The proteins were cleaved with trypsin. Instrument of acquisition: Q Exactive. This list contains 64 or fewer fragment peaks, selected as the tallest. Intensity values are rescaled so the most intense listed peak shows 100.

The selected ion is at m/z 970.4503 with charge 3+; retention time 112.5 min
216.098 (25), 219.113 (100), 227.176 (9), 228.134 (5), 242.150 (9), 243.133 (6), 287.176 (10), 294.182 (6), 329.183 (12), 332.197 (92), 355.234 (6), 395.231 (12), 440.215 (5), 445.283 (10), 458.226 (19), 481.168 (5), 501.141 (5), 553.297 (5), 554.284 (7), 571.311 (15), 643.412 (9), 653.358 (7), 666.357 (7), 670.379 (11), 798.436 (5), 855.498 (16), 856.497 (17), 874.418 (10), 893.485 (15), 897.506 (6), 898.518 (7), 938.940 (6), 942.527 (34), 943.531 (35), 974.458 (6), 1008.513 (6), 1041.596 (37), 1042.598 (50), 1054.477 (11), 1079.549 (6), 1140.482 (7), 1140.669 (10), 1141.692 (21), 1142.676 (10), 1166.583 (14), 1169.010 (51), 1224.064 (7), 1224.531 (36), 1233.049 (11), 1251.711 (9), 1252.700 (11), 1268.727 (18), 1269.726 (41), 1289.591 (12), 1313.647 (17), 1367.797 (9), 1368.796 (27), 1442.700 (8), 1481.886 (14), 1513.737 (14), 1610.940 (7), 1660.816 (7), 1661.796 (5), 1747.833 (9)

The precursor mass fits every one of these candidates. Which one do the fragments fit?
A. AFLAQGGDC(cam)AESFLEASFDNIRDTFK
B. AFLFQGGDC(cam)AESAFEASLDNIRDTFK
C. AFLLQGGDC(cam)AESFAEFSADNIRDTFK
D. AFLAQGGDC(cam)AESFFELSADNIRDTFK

Candidate C: AFLLQGGDC(cam)AESFAEFSADNIRDTFK. Match counts for b and y ions: 10 for A, 8 for B, 22 for C and 10 for D.

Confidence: very high, 99%
Fragment ions:
- 219.113: b2
- 227.176: internal-LL
- 228.134: internal-NI
- 242.150: internal-LQ
- 294.182: y2
- 332.197: b3
- 355.234: internal-LLQ
- 395.231: y3
- 445.283: b4
- 666.357: y5
- 874.418: y15++
- 893.485: y7
- 938.940: y16++
- 974.458: y17++
- 1008.513: y8
- 1054.477: y18++
- 1079.549: y9
- 1166.583: y10
- 1169.010: y21++
- 1224.531: y22-NH3++
- 1233.049: y22++
- 1289.591: y23++
- 1313.647: y11
- 1442.700: y12
- 1513.737: y13
- 1660.816: y14
- 1747.833: y15
Probable co-eluting peptide: TNIELVQVVSPDEIILR [z=2] - b2 216.098, b3 329.183, b4 458.226, b5 571.311, y5 643.412, b6 670.379, b7 798.436, y7 855.498, b8 897.506, y8 942.527, y9 1041.596, y10 1140.669, y11 1268.727, y12 1367.797